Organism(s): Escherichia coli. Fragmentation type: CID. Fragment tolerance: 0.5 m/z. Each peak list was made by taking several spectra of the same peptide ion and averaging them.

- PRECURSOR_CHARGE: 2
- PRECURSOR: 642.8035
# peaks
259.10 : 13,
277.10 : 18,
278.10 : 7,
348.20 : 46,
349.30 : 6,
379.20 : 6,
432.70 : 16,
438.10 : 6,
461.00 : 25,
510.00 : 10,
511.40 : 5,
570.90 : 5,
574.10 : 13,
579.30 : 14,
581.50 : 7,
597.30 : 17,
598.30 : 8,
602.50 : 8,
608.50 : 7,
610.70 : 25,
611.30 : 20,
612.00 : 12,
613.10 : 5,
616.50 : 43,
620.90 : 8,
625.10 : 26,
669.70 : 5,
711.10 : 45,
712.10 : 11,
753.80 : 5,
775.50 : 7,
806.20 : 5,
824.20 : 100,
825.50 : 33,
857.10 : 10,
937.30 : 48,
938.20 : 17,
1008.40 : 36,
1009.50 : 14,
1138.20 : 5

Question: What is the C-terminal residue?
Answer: Residue: lysine (K).

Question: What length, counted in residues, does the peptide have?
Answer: Length: 11 residues.

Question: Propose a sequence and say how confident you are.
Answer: {"M(ox)EAIINSMTMK": "almost certain"}

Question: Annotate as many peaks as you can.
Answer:
y7	824.20
y8	937.30
y6	711.10
y9	1008.40
b4	461.00
b2	277.10
y5	597.30
y8 iso1	938.20
y9 iso1	1009.50
b5	574.10
y6 iso1	712.10
y4	510.00
y5 iso1	598.30
y3	379.20
b10	1138.20
y7-H2O	806.20

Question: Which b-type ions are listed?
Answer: b2, b4, b5 and b10.